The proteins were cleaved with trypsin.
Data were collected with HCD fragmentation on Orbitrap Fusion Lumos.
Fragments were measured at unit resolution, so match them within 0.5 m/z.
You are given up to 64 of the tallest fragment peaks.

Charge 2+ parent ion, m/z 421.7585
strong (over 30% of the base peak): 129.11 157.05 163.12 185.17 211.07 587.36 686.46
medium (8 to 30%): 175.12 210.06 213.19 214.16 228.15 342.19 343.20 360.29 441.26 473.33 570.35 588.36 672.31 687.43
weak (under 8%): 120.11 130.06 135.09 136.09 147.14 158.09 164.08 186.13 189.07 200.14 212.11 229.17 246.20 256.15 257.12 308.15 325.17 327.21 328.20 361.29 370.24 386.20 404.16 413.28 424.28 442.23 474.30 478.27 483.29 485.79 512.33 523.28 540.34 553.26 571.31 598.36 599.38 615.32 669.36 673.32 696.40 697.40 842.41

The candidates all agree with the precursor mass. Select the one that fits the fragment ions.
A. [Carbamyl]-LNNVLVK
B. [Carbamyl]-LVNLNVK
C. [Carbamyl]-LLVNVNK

[Carbamyl]-LVNLNVK (B). b and y ions matched: 5 for A, 11 for B and 7 for C.

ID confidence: high
Labelled peaks: 587.36 (y5+) | 686.46 (y6+) | 129.11 (a1+) | 157.05 (b1+) | 588.36 (y5+ iso1) | 687.43 (y6+ iso1) | 360.29 (y3+) | 473.33 (y4+) | 228.15 (a2+ or y2-H2O+) | 570.35 (y5-NH3+) | 342.19 (a3+ or y3-H2O+) | 246.20 (y2+) | 147.14 (y1+) | 256.15 (b2+) | 571.31 (y5-NH3+ iso1) | 696.40 (b6+) | 361.29 (y3+ iso1) | 370.24 (b3+) | 483.29 (b4+) | 474.30 (y4+ iso1)